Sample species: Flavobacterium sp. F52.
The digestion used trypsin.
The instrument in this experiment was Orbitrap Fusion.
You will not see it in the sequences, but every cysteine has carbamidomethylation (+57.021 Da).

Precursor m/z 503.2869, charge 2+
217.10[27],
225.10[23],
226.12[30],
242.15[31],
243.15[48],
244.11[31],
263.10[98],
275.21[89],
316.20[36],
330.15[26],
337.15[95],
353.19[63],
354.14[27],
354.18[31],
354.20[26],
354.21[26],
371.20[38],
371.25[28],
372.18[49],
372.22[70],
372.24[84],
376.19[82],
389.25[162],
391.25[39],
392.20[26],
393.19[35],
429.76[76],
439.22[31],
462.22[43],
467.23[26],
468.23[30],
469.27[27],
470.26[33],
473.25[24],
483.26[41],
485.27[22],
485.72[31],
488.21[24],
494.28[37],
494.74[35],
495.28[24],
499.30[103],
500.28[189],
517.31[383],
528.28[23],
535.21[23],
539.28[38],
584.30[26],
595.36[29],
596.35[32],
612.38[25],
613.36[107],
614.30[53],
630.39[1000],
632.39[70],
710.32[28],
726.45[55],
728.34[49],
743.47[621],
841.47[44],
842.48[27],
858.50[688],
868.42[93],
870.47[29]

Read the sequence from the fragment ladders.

Precursor at m/z 503.2869 and 2+, hence neutral mass 1004.559 Da.

y-ion ladder, read starting at the C-terminus, from H2O plus a proton (19.018):
y2 275.21: +256.19 = a mass that would fit K + K
y3 389.25: +114.04 = N
y4 517.31: +128.06 = Q
y5 630.39: +113.08 = L/I
y6 743.47: +113.08 = L/I
y7 858.50: +115.03 = D
Subtract the last y ion from the whole peptide (MH+): 147.07 = F

b ladder from the N-terminus, baseline proton = 1.007:
b2 263.10: +262.09 = a gap, perhaps D + F, or M + M
b3 376.19: +113.09 = L/I

That gives FDLLQN(256.19 Da); these steps do not settle the rest. L = Leu or Ile.

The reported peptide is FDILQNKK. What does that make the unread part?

KK weighs 256.190, for the gap of 256.19.
Total: 1004.565 Da calculated, 1004.559 Da from the precursor.

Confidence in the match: 0.99
Peak annotations:
242.15: LQ internal
263.10: b2
275.21: y2
371.20: QNK internal
372.22: y3-NH3
372.24: y6^2
376.19: b3
389.25: y3
429.76: y7^2
469.27: ILQN internal
470.26: DILQ internal
494.28: prec-H2O^2
499.30: y4-H2O
500.28: y4-NH3
517.31: y4
613.36: y5-NH3
630.39: y5
726.45: y6-NH3
743.47: y6
858.50: y7